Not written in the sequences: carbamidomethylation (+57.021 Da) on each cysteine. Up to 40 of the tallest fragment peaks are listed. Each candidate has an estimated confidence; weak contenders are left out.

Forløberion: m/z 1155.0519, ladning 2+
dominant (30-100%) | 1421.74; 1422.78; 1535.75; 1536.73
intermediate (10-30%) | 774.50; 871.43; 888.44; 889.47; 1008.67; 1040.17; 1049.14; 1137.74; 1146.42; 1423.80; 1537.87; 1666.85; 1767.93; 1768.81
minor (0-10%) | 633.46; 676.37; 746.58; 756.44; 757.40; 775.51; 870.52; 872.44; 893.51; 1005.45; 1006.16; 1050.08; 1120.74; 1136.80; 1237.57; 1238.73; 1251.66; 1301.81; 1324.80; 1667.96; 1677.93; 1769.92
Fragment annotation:
633.46  y5
746.58  y6
756.44  b8-H2O
757.40  b8-NH3
774.50  b8
775.51  b8 iso1
870.52  b9-H2O
871.43  b9-NH3
872.44  b9-NH3 iso1
888.44  b9
889.47  b9 iso1
893.51  y7
1005.45  y18^2
1008.67  y8
1040.17  y19-H2O^2
1049.14  y19^2
1136.80  y9
1146.42  precursor-H2O^2
1237.57  y10
1238.73  y10 iso1
1301.81  b13
1324.80  y11
1421.74  y12
1422.78  y12 iso1
1535.75  y13
1536.73  y13 iso1
1666.85  y14
1667.96  y14 iso1
1767.93  y15
1768.81  y15 iso1
Ranking:
- VISGGQTMNPSTQDFLDEIEK - firm, 99%
Modifications: none; Chemical formula: C98H157N25O37S; Error: -0.0 ppm; Intensity explained: 85%; Bonds covered: 13 of 20; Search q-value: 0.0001; Measured neutral mass: 2308.089 Da

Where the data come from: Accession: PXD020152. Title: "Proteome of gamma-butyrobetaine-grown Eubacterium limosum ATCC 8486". The sample was sourced from Eubacterium limosum. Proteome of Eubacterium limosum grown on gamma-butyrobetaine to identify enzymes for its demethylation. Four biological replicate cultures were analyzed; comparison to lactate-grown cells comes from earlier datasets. Experimental condition: strain: ATCC 8486; genome: CP019962.1; material: cells; treatment: gamma-butyrobetaine as growth substrate; dose: 50 mM; medium: defined anaerobic low salt medium. Proteolysis was carried out with trypsin. MS/MS acquired on Orbitrap Fusion. Low-resolution MS/MS; allow 0.5 m/z on fragment masses.